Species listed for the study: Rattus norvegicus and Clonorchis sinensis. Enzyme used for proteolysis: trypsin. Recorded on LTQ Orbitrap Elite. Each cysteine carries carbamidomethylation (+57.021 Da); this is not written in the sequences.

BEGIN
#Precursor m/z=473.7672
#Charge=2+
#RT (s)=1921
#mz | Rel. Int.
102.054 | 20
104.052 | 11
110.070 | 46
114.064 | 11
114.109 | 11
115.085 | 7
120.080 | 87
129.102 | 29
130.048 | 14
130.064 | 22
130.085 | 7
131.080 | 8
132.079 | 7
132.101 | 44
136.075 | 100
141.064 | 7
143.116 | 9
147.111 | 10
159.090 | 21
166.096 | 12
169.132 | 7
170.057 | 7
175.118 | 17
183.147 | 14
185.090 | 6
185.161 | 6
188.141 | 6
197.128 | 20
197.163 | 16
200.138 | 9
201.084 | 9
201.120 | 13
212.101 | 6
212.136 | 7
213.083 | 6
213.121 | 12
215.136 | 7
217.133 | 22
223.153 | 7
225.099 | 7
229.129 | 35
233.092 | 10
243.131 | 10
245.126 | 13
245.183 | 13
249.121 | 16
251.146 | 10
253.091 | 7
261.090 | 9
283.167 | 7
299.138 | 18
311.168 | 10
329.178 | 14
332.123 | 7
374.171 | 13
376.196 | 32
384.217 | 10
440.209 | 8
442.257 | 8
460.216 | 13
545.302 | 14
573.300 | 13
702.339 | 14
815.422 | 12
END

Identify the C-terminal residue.
Leucine or isoleucine, L/I.

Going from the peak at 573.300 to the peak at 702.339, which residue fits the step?
Here the gap is 129.039, a match for glutamate (E) with its residue mass of 129.043.

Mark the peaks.
y1 +L at 132.101; y2 +L at 245.183; b2 +KA at 200.138; b3 +E at 329.178; b4 +M at 460.216; b5 +L at 573.300; b6 +E at 702.339; b7 +L at 815.422; b3-H2O at 311.168; a5 at 545.302; E immonium at 102.054; M immonium at 104.052

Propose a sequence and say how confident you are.
KAEMLELL
ID confidence: high

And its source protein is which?
Uncharacterized protein (CLF_104621, G7YNX5, Clonorchis sinensis), residues 7 to 14.

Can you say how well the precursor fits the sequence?
From the calculated m/z, 473.7675, an error of -0.7 ppm follows.

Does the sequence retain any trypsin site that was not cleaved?
1, namely after K1.